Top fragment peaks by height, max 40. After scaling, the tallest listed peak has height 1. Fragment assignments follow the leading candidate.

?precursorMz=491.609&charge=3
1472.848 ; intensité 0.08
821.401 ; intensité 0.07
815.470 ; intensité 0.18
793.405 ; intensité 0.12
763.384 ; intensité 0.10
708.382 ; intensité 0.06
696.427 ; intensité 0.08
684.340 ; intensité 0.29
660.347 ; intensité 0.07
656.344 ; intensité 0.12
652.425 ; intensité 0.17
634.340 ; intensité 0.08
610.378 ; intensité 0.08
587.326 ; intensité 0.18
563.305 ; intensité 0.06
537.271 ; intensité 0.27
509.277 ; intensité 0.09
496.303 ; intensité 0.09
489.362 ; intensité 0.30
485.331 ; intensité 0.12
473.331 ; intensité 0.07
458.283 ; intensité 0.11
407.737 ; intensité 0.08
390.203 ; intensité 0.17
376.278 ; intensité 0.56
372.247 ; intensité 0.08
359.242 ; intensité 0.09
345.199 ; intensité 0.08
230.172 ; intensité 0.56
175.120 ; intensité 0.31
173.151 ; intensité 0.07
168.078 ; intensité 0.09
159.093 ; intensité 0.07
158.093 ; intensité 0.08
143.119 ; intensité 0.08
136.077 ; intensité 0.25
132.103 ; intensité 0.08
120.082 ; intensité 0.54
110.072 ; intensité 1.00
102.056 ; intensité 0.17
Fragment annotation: y1 = 376.28 | y2 = 489.36 | y3 = 652.43 | b1 = 390.20 | b2 = 537.27 | b3 = 684.34 | b4 = 821.40 | a2 = 509.28 | a3 = 656.34 | a4 = 793.41 | Imm-H = 110.07 | Imm-F = 120.08 | Imm-Y = 136.08 | tag ion = 230.17
Putative peptide: [+229.1629]-C[+57.0215]FFHYIK[+229.1629] - near certain, 99%
Formula: C66[13C]8H107N13[15N]2O14S; Monoisotopic mass: 1471.8052 Da; Share of listed intensity explained: 63%; Bond coverage: 6 of 6; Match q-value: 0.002; From protein: MoxR family ATPase (H16_A1118, Q0KCL2); Residues: 188-194; Protein's organism: Cupriavidus necator

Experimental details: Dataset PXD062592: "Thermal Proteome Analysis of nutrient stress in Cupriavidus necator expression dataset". The sample is from Cupriavidus necator H16. The sample: strain: H16; material: cells. Digest: trypsin. Spectra were acquired on Q Exactive. The software merged each recognised isotope cluster into one peak at charge 1.